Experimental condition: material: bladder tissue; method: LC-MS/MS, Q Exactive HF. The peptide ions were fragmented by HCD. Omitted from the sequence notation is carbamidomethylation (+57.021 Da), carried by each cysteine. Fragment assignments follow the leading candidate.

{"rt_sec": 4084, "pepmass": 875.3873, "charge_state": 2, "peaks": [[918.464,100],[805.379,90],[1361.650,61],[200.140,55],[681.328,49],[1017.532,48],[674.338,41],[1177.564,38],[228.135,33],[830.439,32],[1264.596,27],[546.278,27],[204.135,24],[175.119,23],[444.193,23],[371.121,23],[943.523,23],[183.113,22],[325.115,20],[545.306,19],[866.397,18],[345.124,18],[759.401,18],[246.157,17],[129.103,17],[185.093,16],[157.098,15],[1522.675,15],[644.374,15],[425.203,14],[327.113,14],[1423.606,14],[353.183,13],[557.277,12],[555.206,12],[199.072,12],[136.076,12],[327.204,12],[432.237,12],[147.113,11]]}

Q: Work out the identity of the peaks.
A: y1 +R 175.119, y2 +A 246.157, y3 +W 432.237, y4 +N 546.278, y5 +Q 674.338, y6 +M 805.379, y7 +I 918.464, y8 +V 1017.532, y9 +C 1177.564, y10 +S 1264.596, y11 +P 1361.650, y11++ 681.328, b2-H2O 199.072, b4-H2O 371.121, b6-H2O 555.206, internal PS-CO 157.098, internal PS 185.093, internal PSC-H2O 327.113, internal PSC 345.124, internal PSCV 444.193, internal PSCVI 557.277

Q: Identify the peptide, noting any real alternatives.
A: ESGDPSCVIMQNWAR (prob. 0.99)

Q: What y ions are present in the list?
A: y1, y2, y3, y4, y5, y6, y7, y8, y9, y10 and y11.